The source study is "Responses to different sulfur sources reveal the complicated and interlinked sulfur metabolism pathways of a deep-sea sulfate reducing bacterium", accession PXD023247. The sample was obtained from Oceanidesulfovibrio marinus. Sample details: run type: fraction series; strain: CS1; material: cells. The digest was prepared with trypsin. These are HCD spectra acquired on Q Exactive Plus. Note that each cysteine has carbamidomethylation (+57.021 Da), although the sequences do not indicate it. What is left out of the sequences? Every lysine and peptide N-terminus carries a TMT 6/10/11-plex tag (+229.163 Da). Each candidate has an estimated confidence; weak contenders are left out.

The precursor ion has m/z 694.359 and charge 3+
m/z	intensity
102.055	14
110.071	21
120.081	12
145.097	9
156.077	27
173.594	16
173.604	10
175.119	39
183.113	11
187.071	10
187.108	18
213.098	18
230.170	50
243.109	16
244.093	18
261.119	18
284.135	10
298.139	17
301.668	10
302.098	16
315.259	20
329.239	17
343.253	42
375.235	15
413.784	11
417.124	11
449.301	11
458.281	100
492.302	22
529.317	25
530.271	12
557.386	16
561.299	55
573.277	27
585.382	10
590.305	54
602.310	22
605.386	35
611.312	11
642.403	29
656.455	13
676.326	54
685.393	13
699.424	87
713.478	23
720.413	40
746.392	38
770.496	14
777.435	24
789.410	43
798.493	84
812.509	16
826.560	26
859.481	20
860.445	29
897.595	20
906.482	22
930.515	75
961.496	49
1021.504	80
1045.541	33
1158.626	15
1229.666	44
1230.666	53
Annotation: [(102.06, "imm E"), (175.12, "y1"), (230.17, "tag ion"), (302.10, "int. DGE"), (329.24, "b1"), (375.24, "y3"), (417.12, "int. DGED"), (492.30, "b2"), (561.30, "y5"), (605.39, "b3"), (676.33, "y6"), (720.41, "b4"), (777.44, "b5"), (789.41, "y7"), (860.45, "y8"), (906.48, "b6"), (961.50, "y9"), (1021.50, "b7")]
Interpretation: VYIDGEDVTALDGESLR (99%)
PTMs: only the fixed ones | Molecular formula: C87[13C]4H146N21[15N]O33 | Monoisotopic mass: 2080.0527 Da | Cleavages seen: 14 of 16 | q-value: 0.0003 | Protein match: Glycine betaine/L-proline ABC transporter ATP-binding protein (DQK91_00750, A0A6P1ZPP9) | Organism: Oceanidesulfovibrio marinus | Observed mass: 2080.055 Da | Residues the ladder does not order: G13-E14, S15-L16
Another precursor seems to contribute: LDAIGVPGGFGR, charge 2, m/z 694.40; its peaks: b2 458.28, b3 529.32, y6 590.31, b4 642.40, b5 699.42, y8 746.39, b6 798.49, y9 859.48, y10 930.52, y11 1045.54